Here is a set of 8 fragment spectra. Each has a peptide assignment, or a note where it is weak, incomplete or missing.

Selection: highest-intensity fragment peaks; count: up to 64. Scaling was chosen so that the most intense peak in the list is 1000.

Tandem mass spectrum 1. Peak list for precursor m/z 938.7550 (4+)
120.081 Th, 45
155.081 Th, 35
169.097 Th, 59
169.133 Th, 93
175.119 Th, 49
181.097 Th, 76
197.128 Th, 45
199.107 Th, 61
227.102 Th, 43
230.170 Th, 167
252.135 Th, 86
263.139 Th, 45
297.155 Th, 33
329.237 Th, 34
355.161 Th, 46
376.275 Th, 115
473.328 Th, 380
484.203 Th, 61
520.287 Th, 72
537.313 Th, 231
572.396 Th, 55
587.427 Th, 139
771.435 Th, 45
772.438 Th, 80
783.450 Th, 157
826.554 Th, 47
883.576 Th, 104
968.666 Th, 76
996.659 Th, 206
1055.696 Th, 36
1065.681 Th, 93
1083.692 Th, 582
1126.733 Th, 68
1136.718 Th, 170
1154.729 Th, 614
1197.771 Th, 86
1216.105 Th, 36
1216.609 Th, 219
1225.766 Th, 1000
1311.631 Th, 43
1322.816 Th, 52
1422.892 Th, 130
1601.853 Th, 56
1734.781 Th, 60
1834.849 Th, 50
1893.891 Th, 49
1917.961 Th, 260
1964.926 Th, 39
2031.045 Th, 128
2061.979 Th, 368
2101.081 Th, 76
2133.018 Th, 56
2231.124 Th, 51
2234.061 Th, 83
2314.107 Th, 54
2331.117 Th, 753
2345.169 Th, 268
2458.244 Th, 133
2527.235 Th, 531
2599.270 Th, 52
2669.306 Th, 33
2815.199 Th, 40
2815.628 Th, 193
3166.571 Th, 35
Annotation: 175.119: y1+, 537.313: y5+, 783.450: y7+, 1216.609: y11+, 1893.891: y18+, 1964.926: y19+, 2061.979: y20+, 2133.018: y21+, 2234.061: y22+, 2331.117: y23+, 2527.235: y25+, 2669.306: y27+, 587.427: b1+, 826.554: b4+, 883.576: b5+, 996.659: b6+, 1083.692: b7+, 1154.729: b8+, 1225.766: b9+, 1322.816: b10+, 520.287: y5-NH3+, 2314.107: y23-NH3+, 1065.681: b7-H2O+, 1136.718: b8-H2O+, 968.666: a6+, 1055.696: a7+, 1126.733: a8+, 1197.771: a9+, 169.097: internal-PA, 169.133: internal-PV-CO, 181.097: internal-PT-H2O, 197.128: internal-PV, 199.107: internal-PT, 297.155: internal-PAAG, 120.081: Imm-F, 230.170: cleaved tag
Likeliest peptide: [+229.1629]-K[+229.1629]PAAGLSAAPVPTAPAAGAPLMDFGNDFVPPAPR with a sodium ion in place of a proton (+21.982 Da); the site is not settled (highly likely)
Protein's organism: Homo sapiens
Observed mass: 3750.991 Da

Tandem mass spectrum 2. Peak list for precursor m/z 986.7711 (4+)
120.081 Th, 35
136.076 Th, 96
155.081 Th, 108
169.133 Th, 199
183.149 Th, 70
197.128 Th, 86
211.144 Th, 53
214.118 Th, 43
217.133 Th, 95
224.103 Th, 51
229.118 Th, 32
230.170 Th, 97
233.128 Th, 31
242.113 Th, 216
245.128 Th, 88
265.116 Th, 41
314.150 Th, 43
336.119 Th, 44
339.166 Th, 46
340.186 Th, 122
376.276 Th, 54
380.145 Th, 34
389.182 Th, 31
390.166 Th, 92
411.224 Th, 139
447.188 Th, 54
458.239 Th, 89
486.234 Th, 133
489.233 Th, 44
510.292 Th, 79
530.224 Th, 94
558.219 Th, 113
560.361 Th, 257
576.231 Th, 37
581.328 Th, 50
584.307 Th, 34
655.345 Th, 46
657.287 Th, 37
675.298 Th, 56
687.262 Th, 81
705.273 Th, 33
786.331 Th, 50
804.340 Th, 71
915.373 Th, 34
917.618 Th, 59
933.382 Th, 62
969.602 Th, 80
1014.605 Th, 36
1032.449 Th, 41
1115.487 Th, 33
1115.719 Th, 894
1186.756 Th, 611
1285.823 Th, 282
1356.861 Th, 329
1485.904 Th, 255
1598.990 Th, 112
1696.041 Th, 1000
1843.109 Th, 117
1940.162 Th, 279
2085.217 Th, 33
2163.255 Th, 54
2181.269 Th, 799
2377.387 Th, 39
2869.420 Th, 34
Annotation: 376.276: y1+, 560.361: y3+, 917.618: y4+, 1115.719: y6+, 1186.756: y7+, 1285.823: y8+, 1356.861: y9+, 1485.904: y10+, 1598.990: y11+, 1696.041: y12+, 1843.109: y13+, 1940.162: y14+, 2181.269: y17+, 2377.387: y19+, 576.231: b5+, 705.273: b6+, 804.340: b7+, 933.382: b8+, 1032.449: b9+, 2163.255: y17-H2O+, 558.219: b5-H2O+, 687.262: b6-H2O+, 786.331: b7-H2O+, 915.373: b8-H2O+, 1115.487: b10-H2O+, 155.081: internal-GP, 169.133: internal-VP-CO, 183.149: internal-PL-CO, 197.128: internal-VP, 211.144: internal-PL, 217.133: internal-PF-CO, 224.103: internal-PGS-H2O, 229.118: internal-EV, 242.113: internal-PGS, 245.128: internal-PF, 265.116: internal-TY, 336.119: internal-YDG, 339.166: internal-PGSP, 340.186: internal-PLE, 380.145: internal-TYD, 389.182: internal-GSPF, 390.166: internal-PYE, 411.224: internal-PLEA, 447.188: internal-EGPY, 486.234: internal-PGSPF, 489.233: internal-PYEV, 510.292: internal-PLEAV, 581.328: internal-PLEAVA, 584.307: internal-PFPLE, 655.345: internal-PFPLEA, 120.081: Imm-F, 136.076: Imm-Y, 230.170: cleaved tag
Likeliest peptide: EEGPYEVEVTYDGVPVPGSPFPLEAVAPTK[+229.1629]PSK[+229.1629] (almost certain)
Molecular formula: C176[13C]8H281N37[15N]2O56
Calculated monoisotopic mass: 3943.0548 Da
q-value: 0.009
Protein's organism: Homo sapiens
Observed mass: 3943.055 Da

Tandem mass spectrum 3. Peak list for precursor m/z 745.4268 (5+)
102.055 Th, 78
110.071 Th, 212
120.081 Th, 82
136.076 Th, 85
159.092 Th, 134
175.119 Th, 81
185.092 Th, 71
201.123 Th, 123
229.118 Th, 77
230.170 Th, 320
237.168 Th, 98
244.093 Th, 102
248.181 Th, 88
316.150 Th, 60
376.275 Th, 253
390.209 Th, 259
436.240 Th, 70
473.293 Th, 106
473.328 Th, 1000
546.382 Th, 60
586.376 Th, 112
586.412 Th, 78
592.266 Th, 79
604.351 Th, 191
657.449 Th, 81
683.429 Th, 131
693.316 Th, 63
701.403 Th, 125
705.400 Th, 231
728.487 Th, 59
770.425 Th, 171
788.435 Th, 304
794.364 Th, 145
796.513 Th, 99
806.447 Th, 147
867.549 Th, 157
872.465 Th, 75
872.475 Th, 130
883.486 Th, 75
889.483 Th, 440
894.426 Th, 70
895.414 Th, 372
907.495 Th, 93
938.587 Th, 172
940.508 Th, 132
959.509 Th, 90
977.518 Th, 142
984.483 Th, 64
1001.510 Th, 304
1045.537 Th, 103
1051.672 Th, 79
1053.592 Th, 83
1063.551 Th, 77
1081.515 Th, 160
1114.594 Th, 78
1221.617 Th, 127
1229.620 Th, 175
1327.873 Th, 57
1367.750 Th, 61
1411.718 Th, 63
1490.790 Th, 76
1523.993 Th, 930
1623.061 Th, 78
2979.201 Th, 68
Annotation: 376.275: y1+, 473.328: y2+, 237.168: y2++, 586.412: y3+, 657.449: y4+, 728.487: y5+, 1327.873: y8+, 1523.993: y10+, 1623.061: y11+, 473.293: b2+, 586.376: b3+, 701.403: b4+, 872.465: b6+, 1001.510: b7+, 1114.594: b8+, 1229.620: b9+, 867.549: y12-H2O++, 984.483: b7-NH3+, 1411.718: b11-H2O+, 201.123: internal-LS, 229.118: internal-LD, 244.093: internal-NE, 316.150: internal-DLS, 683.429: internal-PVK[+229.1629]E, 796.513: internal-PVK[+229.1629]EL, 102.055: Imm-E, 230.170: cleaved tag
Likeliest peptide: DK[+229.1629]LDGNELDLSLSDLNEVPVK[+229.1629]ELAALPK[+229.1629] (almost certain)
Molecular formula: C157[13C]12H283N36[15N]3O53
Calculated monoisotopic mass: 3722.0962 Da
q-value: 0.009
Protein's organism: Homo sapiens
Observed mass: 3722.098 Da

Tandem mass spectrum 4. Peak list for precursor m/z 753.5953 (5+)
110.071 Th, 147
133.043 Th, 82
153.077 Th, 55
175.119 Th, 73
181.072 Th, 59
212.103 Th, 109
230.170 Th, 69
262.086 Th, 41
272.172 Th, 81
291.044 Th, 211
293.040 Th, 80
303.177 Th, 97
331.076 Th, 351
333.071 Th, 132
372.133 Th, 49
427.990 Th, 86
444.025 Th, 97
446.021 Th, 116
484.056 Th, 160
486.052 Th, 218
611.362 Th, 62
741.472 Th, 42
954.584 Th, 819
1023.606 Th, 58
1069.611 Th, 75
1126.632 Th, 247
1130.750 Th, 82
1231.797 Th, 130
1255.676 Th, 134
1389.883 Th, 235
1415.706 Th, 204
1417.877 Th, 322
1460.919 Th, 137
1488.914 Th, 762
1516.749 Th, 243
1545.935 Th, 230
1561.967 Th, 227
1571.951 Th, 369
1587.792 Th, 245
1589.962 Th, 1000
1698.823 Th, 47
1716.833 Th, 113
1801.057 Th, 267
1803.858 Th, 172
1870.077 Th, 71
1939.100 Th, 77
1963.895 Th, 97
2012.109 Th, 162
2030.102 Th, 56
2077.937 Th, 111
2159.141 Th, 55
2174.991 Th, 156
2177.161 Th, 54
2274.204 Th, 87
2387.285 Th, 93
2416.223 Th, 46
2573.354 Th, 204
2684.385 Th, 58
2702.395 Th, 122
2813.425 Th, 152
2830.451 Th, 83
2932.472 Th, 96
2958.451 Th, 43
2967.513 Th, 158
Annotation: 175.119: y1+, 272.172: y2+, 741.472: y6+, 954.584: y8+, 1069.611: y9+, 1126.632: y10+, 1255.676: y11+, 1415.706: y12+, 1516.749: y13+, 1587.792: y14+, 1716.833: y15+, 1803.858: y16+, 1963.895: y17+, 2077.937: y18+, 2174.991: y19+, 1130.750: b4+, 1231.797: b5+, 1417.877: b6+, 1488.914: b7+, 1589.962: b8+, 1801.057: b10+, 2177.161: b13+, 611.362: y5-NH3+, 1698.823: y15-H2O+, 1571.951: b8-H2O+, 2030.102: b12-H2O+, 2159.141: b13-H2O+, 1389.883: a6+, 1460.919: a7+, 1561.967: a8+, 212.103: internal-PN, 262.086: internal-TC[+57.0215], 372.133: internal-PNC[+57.0215], 133.043: Imm-C(cam), 230.170: cleaved tag
Likeliest peptide: [+229.1629]-K[+229.1629]K[+229.1629]GETWATPNC[+57.0215]SEATC[+57.0215]EGN[+0.9840]NVISLRPR (about even); alternatively [+229.1629]-K[+229.1629]K[+229.1629]GETWATPNC[+57.0215]SEATC[+57.0215]EGNNVISLR[+0.9840]PR (less likely)
Localization is not certain.
Protein's organism: Homo sapiens
Observed mass: 3762.940 Da

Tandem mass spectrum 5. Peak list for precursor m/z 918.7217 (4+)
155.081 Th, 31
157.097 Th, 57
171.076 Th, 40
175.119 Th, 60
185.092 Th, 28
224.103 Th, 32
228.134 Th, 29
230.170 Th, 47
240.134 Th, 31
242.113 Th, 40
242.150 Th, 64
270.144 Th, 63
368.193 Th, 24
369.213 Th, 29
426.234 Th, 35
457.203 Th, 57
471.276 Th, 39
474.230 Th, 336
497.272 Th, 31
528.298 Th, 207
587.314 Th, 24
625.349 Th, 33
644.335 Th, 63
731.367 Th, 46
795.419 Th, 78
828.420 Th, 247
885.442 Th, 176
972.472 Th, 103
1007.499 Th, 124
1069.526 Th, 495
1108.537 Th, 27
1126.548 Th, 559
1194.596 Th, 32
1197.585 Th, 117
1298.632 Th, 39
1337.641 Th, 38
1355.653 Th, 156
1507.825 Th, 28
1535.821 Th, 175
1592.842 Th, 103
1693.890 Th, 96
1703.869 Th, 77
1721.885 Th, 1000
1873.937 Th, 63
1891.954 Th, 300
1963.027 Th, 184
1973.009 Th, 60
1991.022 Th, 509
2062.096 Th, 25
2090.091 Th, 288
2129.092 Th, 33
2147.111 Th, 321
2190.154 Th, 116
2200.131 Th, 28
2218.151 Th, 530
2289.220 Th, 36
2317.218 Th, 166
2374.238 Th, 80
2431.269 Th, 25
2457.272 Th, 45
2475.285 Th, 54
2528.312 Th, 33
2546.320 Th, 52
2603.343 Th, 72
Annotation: 175.119: y1+, 474.230: y4+, 587.314: y5+, 644.335: y6+, 731.367: y7+, 828.420: y8+, 885.442: y9+, 972.472: y10+, 1069.526: y11+, 1126.548: y12+, 1197.585: y13+, 1298.632: y14+, 1355.653: y15+, 471.276: b3+, 528.298: b4+, 625.349: b5+, 795.419: b7+, 1007.499: b9+, 1535.821: b12+, 1592.842: b13+, 1721.885: b14+, 1891.954: b16+, 1991.022: b17+, 2090.091: b18+, 2147.111: b19+, 2218.151: b20+, 2317.218: b21+, 2374.238: b22+, 2475.285: b23+, 2546.320: b24+, 2603.343: b25+, 457.203: y4-NH3+, 1108.537: y12-H2O+, 1337.641: y15-H2O+, 1703.869: b14-H2O+, 1873.937: b16-H2O+, 1973.009: b17-H2O+, 2129.092: b19-H2O+, 2200.131: b20-H2O+, 2457.272: b23-H2O+, 2528.312: b24-H2O+, 1507.825: a12+, 1693.890: a14+, 1963.027: a17+, 2062.096: a18+, 2190.154: a20+, 2289.220: a21+, 155.081: internal-GP, 157.097: internal-GV, 171.076: internal-P[+15.9949]G, 185.092: internal-PS, 224.103: internal-PSG-H2O, 228.134: internal-VGA, 242.113: internal-PSG, 270.144: internal-P[+15.9949]GV, 369.213: internal-P[+15.9949]GVV, 426.234: internal-P[+15.9949]GVVG, 497.272: internal-P[+15.9949]GVVGA, 230.170: cleaved tag
Likeliest peptide: [+229.1629]-GPSGPP[+15.9949]GPDGNK[+229.1629]GEP[+15.9949]GVVGAVGTAGPSGPSGLP[+15.9949]GER (more likely than not)
Observed mass: 3670.858 Da

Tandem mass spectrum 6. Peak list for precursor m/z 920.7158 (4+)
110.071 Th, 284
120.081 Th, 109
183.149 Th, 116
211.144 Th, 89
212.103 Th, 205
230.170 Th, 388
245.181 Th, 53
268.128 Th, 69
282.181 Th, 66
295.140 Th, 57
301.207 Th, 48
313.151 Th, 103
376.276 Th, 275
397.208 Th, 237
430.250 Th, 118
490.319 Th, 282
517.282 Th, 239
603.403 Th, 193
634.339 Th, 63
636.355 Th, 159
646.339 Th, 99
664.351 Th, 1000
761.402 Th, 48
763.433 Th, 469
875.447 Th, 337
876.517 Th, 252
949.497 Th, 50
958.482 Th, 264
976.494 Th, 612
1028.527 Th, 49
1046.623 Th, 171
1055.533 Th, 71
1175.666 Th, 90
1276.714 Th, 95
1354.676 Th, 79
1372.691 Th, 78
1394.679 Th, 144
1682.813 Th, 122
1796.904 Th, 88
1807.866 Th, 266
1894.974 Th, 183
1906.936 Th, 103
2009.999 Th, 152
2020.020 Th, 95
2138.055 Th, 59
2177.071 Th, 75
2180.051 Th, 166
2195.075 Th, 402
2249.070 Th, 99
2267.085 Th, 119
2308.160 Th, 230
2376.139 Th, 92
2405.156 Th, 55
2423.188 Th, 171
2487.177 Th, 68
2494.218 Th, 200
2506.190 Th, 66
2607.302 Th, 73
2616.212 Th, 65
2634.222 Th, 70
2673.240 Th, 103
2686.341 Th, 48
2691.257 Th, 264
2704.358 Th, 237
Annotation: 376.276: y1+, 490.319: y2+, 603.403: y3+, 763.433: y4+, 876.517: y5+, 1046.623: y7+, 1175.666: y8+, 1276.714: y9+, 2009.999: y15+, 2138.055: y16+, 2195.075: y17+, 2308.160: y18+, 2423.188: y19+, 2494.218: y20+, 2607.302: y21+, 2704.358: y22+, 301.207: b1+, 430.250: b2+, 517.282: b3+, 664.351: b4+, 761.402: b5+, 875.447: b6+, 976.494: b7+, 1372.691: b11+, 1807.866: b15+, 1906.936: b16+, 2020.020: b17+, 2180.051: b18+, 2267.085: b19+, 2634.222: b22+, 2691.257: b23+, 2177.071: y17-H2O+, 2686.341: y22-H2O+, 646.339: b4-H2O+, 958.482: b7-H2O+, 1055.533: b8-H2O+, 1354.676: b11-H2O+, 2249.070: b19-H2O+, 2487.177: b21-H2O+, 2616.212: b22-H2O+, 2673.240: b23-H2O+, 636.355: a4+, 183.149: internal-PL-CO, 211.144: internal-PL, 212.103: internal-PN, 282.181: internal-PLA, 295.140: internal-PNT-H2O, 313.151: internal-PNT, 397.208: internal-PLAD, 110.071: Imm-H, 120.081: Imm-F, 230.170: cleaved tag
Likeliest peptide: [+229.1629]-AESFPNTPLADLGQDVIC[+57.0215]SHTEGLIC[+57.0215]LNK[+229.1629] plus a sodium ion in place of a proton (+21.982 Da), site not determined (highly likely)
Protein's organism: Homo sapiens
Observed mass: 3678.834 Da

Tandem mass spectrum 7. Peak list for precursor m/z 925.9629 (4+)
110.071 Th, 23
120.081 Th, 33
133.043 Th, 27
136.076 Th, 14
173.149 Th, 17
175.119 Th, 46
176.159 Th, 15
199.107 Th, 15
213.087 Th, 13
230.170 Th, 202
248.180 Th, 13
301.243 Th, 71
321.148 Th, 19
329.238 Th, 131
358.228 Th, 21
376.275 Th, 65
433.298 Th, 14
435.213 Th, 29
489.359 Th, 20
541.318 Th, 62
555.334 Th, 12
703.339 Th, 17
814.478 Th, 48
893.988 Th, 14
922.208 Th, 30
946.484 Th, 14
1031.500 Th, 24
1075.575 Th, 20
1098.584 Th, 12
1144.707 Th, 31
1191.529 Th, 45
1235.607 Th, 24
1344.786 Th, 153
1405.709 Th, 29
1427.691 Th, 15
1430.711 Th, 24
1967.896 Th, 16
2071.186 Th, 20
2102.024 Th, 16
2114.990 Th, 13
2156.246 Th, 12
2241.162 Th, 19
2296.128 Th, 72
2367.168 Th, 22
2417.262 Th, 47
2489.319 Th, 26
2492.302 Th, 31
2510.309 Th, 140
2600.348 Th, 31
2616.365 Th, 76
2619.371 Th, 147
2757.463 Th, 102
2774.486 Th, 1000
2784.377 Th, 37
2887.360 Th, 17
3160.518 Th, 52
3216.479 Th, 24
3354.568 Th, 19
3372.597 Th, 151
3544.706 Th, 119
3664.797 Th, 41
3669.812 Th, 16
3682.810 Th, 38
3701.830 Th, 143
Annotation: 175.119: y1+, 814.478: y8+, 1075.575: y11+, 1235.607: y12+, 1405.709: y14+, 2241.162: y19+, 2510.309: y22+, 2784.377: y24+, 3160.518: y27+, 3372.597: y29+, 329.238: b1+, 541.318: b3+, 1031.500: b7+, 1191.529: b8+, 2296.128: b16+, 2367.168: b17+, 2887.360: b22+, 2492.302: y22-H2O+, 3354.568: y29-H2O+, 301.243: a1+, 120.081: Imm-F, 133.043: Imm-C(cam), 230.170: cleaved tag
Likeliest peptide: [+229.1629]-VPDFNDNC[+57.0215]PTAVLEK[+229.1629]DAVC[+57.0215]SSSPSVVVSAR, carrying a sodium ion in place of a proton (+21.982 Da) at an undetermined site (about even)
Observed mass: 3699.822 Da

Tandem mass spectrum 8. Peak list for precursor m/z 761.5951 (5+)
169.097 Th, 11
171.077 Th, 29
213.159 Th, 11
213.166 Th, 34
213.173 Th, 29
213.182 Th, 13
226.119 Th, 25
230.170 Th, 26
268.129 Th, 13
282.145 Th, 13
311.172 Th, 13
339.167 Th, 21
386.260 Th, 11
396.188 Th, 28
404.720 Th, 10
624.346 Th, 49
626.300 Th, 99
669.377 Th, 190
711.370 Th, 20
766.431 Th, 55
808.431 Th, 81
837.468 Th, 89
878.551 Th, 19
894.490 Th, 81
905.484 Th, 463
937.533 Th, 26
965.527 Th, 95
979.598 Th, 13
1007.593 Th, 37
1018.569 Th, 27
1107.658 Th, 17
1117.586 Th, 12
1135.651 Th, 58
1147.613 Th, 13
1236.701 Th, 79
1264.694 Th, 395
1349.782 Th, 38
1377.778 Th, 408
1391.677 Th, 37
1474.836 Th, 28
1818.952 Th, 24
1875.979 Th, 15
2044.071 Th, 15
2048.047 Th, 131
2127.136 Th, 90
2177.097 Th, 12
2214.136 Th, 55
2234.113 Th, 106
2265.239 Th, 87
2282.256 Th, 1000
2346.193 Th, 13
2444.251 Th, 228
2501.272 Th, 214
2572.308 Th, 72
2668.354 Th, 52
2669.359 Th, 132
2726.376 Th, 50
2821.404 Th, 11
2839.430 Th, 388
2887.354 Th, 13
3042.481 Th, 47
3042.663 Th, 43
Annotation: 626.300: y6+, 1391.677: y14+, 2048.047: y18+, 2177.097: y19+, 2234.113: y20+, 2444.251: y22+, 2501.272: y23+, 2572.308: y24+, 2669.359: y25+, 2726.376: y26+, 2839.430: y27+, 386.260: b2+, 669.377: b5+, 766.431: b6+, 837.468: b7+, 894.490: b8+, 965.527: b9+, 2821.404: y27-H2O+, 1117.586: b11-H2O+, 937.533: a9+, 226.119: internal-GPA, 268.129: internal-P[+15.9949]GP, 339.167: internal-P[+15.9949]GPA, 396.188: internal-P[+15.9949]GPAG, 230.170: cleaved tag
Likeliest peptide: [+229.1629]-VGP[+15.9949]P[+15.9949]GPAGAP[+15.9949]GPAGPLGEP[+15.9949]GK[+229.1629]EGPP[+15.9949]GLRGDP[+15.9949]GSHGR (less likely)
Observed mass: 3802.939 Da

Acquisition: Organism of origin: Homo sapiens. Proteins were proteolysed with trypsin. MS/MS acquired on Q Exactive HF-X. Processing: isotope clusters collapsed and converted to charge 1; other peaks left as measured.